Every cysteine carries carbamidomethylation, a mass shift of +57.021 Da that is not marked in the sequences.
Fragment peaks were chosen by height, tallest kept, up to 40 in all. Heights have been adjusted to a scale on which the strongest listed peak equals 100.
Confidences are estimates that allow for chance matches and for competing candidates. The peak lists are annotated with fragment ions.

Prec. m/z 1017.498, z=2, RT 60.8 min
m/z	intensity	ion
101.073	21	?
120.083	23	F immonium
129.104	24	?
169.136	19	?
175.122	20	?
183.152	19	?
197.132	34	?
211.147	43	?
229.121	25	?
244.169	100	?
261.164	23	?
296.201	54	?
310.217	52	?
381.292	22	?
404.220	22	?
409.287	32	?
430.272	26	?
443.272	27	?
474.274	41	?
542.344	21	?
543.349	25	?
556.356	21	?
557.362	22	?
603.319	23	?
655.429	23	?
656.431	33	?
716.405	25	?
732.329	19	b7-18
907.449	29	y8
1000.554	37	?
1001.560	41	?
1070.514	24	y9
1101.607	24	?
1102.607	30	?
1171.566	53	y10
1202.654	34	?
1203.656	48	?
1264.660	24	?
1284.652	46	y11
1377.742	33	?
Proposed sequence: EGTDFTVITYGLCVEMAK [60%]
Precursor neutral mass: 2032.981 Da

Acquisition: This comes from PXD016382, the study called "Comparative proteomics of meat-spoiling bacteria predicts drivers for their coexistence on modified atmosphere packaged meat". Sample details: material: bacterial cells; medium: meat simulation medium; time: exponential growth phase. Proteins were cut into peptides with trypsin. Acquired on Q Exactive HF-X with HCD.